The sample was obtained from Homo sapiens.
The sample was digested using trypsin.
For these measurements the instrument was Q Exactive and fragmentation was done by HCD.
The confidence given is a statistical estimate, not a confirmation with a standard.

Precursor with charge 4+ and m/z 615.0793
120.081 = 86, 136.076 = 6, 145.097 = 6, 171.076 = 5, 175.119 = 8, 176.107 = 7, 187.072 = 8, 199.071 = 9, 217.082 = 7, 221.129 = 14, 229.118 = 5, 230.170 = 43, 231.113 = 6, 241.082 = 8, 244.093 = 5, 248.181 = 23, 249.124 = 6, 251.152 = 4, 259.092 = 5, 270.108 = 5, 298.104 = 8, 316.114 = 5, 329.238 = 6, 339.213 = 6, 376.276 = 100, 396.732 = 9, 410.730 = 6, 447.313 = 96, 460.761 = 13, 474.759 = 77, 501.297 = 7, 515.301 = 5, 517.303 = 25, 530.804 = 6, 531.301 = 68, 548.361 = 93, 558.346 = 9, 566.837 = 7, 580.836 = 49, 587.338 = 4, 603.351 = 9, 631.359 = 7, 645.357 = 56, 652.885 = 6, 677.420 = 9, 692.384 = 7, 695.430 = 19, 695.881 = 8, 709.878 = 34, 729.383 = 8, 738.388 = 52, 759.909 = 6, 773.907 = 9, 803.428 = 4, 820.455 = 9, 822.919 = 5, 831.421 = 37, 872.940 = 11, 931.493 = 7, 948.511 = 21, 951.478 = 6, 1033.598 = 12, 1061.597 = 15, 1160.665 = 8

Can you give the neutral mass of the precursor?
2456.288 Da. Working: subtract the proton mass 1.00728 from the m/z, then multiply by 4.

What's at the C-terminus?
That is lysine (K).

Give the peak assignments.
y1 at 376.276, y2 at 447.313, y3 at 548.361, y4 at 695.430, b2 at 501.297, b2^2 at 251.152, b5 at 820.455, b5^2 at 410.730, b6 at 948.511, b6^2 at 474.759, b7 at 1061.597, b7^2 at 531.301, b8 at 1160.665, b8^2 at 580.836, b9^2 at 645.357, b10^2 at 709.878, b11^2 at 738.388, b12^2 at 773.907, b13^2 at 831.421, y4-18 at 677.420, y4-18^2 at 339.213, b5-17 at 803.428, b11-18^2 at 729.383, b14-18^2 at 872.940, a7 at 1033.598, int. EG at 187.072, int. DT-18 at 199.071, int. DT at 217.082, int. TF-28 at 221.129, int. VE at 229.118, int. TF-18 at 231.113, int. EE-18 at 241.082, int. GAD at 244.093, int. TF at 249.124, int. EE at 259.092, int. EEG-18 at 298.104, int. EEG at 316.114, imm. F at 120.081, imm. Y at 136.076, tag ion at 230.170

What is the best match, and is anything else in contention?
  [TMT6plex]-RDYGVQLVEEGADTFTAK[TMT6plex] (secure)

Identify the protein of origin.
Large ribosomal subunit protein uL15m (MRPL15, Q9P015), residues 134 to 151.